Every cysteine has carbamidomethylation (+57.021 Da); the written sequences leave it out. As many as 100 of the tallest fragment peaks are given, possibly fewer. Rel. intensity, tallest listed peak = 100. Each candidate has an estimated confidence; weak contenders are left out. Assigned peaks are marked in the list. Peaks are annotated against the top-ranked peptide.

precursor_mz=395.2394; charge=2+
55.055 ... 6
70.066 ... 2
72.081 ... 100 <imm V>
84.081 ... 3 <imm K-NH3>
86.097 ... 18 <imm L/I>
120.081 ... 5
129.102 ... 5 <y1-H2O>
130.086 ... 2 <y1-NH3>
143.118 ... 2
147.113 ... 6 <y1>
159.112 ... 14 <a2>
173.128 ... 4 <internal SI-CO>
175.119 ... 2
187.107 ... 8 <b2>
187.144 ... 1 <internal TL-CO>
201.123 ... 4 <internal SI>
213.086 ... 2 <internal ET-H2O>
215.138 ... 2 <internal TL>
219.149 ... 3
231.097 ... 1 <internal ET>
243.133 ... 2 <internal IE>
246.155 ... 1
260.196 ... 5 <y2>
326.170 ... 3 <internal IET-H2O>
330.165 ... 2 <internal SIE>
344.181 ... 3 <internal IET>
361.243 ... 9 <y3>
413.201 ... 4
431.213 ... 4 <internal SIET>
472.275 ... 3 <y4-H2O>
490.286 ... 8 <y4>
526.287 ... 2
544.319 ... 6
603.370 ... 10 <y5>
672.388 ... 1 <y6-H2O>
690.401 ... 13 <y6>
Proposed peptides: {"VSIETLK": 0.99}
Modifications: none
Formula: C35H64N8O12
Error: -0.2 ppm
Intensity explained: 88%

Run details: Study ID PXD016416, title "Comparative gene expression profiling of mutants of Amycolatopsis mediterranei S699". Species of origin: Amycolatopsis mediterranei S699. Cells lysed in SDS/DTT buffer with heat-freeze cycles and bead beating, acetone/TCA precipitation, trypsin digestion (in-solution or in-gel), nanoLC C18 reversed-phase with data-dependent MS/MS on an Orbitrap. Sample conditions: material: cells. The protease here was trypsin. Analysis was carried out on Q Exactive.